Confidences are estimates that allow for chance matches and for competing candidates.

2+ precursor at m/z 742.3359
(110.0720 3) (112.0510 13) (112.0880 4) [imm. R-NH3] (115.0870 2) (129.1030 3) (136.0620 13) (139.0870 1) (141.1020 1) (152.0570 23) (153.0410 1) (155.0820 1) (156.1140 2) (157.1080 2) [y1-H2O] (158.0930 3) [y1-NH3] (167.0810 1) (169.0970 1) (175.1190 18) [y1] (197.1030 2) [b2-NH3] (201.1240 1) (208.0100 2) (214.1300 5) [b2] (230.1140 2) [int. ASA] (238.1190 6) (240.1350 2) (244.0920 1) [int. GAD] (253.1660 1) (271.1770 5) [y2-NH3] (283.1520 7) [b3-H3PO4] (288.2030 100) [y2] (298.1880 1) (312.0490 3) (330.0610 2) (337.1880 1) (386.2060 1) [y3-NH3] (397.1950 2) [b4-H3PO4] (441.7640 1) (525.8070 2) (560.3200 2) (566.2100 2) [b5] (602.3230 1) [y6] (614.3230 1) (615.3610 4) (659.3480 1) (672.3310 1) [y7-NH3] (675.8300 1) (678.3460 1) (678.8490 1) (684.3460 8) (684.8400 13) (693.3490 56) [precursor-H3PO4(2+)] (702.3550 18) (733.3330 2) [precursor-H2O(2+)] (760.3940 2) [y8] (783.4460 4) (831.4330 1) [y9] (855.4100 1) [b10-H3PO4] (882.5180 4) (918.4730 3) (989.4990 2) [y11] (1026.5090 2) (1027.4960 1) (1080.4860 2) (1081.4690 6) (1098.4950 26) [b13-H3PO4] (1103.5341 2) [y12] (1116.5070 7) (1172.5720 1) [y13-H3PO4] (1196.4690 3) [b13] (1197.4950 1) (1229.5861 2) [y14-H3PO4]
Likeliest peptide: RGS[Phospho]NASAASAGADIR
Match confidence: 99%
Other candidates: n/a
PTMs: phosphorylation on S3
Elemental formula: C54H95N22O25P
Precursor error: -0.3 ppm
Bonds covered: 9 of 14
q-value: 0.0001
Source protein: DUF625 domain-containing protein (NCU06389, V5INY8)
Location: 818-832
Organism: Neurospora crassa
Observed mass: 1482.657 Da
Order not fixed by the main ion series: R1-G2, A8-S9, A10-D13

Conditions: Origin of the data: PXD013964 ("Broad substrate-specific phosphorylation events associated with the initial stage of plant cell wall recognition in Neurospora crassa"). Origin (species): Neurospora crassa. Experimental condition: strain: FGSC 2489; genotype: wild type; medium: Vogel's salts, pre-grown on 2% sucrose; treatment: D-xylose; dose: 2 mM; time: 2 minute; extract: IMAC phosphopeptide enrichment. Cleaved with trypsin. Note that the instrument was Q Exactive.